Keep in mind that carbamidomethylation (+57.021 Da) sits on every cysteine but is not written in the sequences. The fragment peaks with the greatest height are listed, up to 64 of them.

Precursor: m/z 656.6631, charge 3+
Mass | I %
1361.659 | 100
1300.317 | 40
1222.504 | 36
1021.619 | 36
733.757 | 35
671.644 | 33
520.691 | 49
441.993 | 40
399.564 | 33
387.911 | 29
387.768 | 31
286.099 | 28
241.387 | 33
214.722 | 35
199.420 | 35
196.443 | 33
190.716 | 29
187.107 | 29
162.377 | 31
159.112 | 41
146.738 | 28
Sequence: VSVPSHPEDVGDASLTMVK 60%
Ions assigned:
1361.659 → y13
187.107 → b2
159.112 → a2

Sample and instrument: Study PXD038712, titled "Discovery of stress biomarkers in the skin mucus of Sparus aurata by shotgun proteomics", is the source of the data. The sample was taken from Sparus aurata. Sample details: material: skin mucus; treatment: hypoxia. Digested with trypsin. Mass spectrometer: Q Exactive.